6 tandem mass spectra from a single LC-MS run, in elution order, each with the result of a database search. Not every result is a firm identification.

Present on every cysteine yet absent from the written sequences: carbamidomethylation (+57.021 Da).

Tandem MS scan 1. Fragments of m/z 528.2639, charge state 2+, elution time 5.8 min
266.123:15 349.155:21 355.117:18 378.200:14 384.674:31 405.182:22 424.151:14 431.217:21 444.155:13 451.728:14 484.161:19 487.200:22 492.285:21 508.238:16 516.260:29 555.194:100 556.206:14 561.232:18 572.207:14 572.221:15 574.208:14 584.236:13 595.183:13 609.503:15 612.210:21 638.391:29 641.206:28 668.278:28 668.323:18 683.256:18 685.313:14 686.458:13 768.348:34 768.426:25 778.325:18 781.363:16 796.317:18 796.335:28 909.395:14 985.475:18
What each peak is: b5 555.194 | a7 768.348 | y5 638.391 | b7 796.335 | GCEH internal 484.161 | b6 683.256 | b7-H2O 778.325
First choice: AGCEHQLLK
Estimated confidence: fairly confident
Mass error: -9.2 ppm
Order taken from the database: A1-E4, L8-K9

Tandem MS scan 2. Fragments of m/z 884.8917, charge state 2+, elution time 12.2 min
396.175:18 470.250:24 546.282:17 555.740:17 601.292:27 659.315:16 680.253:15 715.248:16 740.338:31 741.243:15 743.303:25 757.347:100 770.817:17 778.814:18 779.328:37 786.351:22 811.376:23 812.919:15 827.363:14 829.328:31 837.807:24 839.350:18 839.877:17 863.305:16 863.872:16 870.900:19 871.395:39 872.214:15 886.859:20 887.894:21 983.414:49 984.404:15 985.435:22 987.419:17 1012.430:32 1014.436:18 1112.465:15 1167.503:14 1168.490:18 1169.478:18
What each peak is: y7 757.347 | y9 983.414 | b10 1012.430 | y7-NH3 740.338 | b6 601.292 | y14 2+ 743.303 | b5 470.250 | y11 1168.490 | y15 2+ 778.814
First choice: LVAGEMGQN[Ammonia-loss]EPDQGGQR
Estimated confidence: tentative

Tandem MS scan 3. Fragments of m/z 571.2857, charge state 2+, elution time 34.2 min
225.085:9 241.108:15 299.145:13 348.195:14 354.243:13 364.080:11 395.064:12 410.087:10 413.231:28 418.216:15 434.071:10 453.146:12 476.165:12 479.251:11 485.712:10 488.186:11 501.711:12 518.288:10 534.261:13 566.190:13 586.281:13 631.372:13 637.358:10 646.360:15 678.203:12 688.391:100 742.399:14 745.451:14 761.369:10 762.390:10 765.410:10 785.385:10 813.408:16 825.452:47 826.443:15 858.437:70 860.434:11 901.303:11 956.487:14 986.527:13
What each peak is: y6 688.391 | y7 825.452 | y7 2+ 413.231 | y8 956.487 | y5 631.372 | y9-NH3 2+ 534.261 | y4 518.288
First choice: GQMHGLLTER
Estimated confidence: confident
Mass error: -12.4 ppm
Order taken from the database: G1-Q2, L7-R10

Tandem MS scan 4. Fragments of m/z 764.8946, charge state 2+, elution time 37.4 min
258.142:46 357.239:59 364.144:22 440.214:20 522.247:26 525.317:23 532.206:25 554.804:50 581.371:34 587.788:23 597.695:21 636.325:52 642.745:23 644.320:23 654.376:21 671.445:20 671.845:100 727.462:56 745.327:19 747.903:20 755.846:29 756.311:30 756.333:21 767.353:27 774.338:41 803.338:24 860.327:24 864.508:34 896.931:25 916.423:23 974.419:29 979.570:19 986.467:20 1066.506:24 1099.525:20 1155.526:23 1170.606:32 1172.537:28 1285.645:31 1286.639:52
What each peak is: y12 2+ 671.845 | y3 357.239 | y7 727.462 | y11 2+ 636.325 | y10 2+ 554.804 | b3 258.142 | y8 864.508 | b12 1285.645 | b11 1172.537 | AYE internal 364.144 | y9 979.570
First choice: SVAYEDHGITVLPK
Estimated confidence: confident
Mass error: -12.2 ppm
Order taken from the database: S1-V2, G8-V11, P13-K14

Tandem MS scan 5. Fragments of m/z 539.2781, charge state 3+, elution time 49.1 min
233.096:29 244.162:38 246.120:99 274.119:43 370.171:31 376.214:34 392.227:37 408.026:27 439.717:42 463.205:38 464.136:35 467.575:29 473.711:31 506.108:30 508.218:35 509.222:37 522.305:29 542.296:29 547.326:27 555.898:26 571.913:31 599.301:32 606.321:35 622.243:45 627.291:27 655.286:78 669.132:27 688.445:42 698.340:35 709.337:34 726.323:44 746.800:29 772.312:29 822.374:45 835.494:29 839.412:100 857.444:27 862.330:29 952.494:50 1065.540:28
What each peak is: a2 246.120 | b2 274.119 | y6 688.445 | y2 244.162 | y10-NH3 2+ 606.321 | y7 835.494 | y9-NH3 2+ 542.296
First choice: SWNQQHFALLFPK
Estimated confidence: tentative

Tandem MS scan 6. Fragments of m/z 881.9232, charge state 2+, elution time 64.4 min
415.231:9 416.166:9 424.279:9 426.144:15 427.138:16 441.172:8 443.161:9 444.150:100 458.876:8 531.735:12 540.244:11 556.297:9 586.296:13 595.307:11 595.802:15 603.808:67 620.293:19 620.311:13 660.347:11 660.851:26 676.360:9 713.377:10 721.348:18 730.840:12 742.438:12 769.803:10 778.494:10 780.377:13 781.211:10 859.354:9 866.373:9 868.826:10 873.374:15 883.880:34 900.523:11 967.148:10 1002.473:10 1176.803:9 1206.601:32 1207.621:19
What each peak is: b4 444.150 | y11 2+ 603.808 | y11 1206.601 | y6 721.348 | b4-H2O 426.144 | y12 2+ 660.347 | LPGF internal 415.231
First choice: CN[Ammonia-loss]SVLPGFIATPM[Oxidation]TQK
Estimated confidence: tentative

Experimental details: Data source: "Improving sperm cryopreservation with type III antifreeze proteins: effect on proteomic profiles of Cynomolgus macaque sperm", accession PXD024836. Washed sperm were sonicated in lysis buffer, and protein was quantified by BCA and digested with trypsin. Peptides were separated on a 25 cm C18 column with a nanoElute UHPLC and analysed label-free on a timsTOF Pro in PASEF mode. Recorded for this sample: organism: Macaca fascicularis; material: sperm. Protease: trypsin. Instrument: timsTOF Pro.